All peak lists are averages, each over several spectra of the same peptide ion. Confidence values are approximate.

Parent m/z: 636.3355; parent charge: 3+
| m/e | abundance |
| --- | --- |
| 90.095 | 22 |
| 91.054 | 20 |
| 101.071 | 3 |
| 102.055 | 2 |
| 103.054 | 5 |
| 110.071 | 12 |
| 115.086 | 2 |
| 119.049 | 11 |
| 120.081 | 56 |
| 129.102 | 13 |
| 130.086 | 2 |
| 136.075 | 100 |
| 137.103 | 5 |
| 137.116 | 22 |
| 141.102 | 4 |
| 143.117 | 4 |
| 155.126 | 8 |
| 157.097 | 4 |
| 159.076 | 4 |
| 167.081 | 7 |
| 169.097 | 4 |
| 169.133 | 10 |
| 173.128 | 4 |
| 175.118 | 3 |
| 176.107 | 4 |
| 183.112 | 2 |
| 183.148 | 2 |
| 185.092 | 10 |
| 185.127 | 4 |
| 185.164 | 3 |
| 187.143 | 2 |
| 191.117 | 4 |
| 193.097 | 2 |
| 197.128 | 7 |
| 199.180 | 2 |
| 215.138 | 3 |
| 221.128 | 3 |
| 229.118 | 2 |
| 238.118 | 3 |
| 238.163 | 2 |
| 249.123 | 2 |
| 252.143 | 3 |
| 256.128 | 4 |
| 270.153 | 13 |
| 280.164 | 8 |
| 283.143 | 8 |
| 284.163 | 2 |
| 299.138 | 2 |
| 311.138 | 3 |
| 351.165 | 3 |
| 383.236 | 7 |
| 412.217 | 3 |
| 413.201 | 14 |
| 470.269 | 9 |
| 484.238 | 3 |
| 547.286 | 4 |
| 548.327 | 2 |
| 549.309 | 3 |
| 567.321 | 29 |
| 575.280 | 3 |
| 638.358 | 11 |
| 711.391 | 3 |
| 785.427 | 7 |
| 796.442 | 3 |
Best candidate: FTK[Label:13C(6)15N(2)]PVTGGYYFAPSLDK[Label:13C(6)15N(2)]
ID confidence: very high, 99%
Modifications: a heavy SILAC label on K3 and a heavy SILAC label on K17 | Calculated mass: 1905.9847 Da | Protein: Dye-decolorizing peroxidase YfeX (yfeX, P76536) | Residues whose order the peaks leave open: F1-T2, K3-G8
Assignments:
120.081 imm(F)
136.075 imm(Y)
137.116 y1-H2O
141.102 internal AP-CO
155.126 y1
157.097 internal PS-CO
159.076 internal TG
167.081 internal PS-H2O
169.097 internal AP
169.133 internal PV-CO
185.092 internal PS
197.128 internal PV
221.128 a2
229.118 internal LD
238.118 internal APS-H2O
238.163 internal TK[Label:13C(6)15N(2)]
249.123 b2
252.143 y2-H2O
256.128 internal APS
270.153 y2
283.143 internal YF-CO
284.163 y5++
311.138 internal YF
383.236 y3
412.217 internal PVTGG
413.201 internal PSLD
470.269 y4
549.309 y5-H2O
567.321 y5
575.280 internal PVTGGY
638.358 y6
785.427 y7
796.442 b8

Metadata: Organism: Escherichia coli. Fragmentation method: HCD.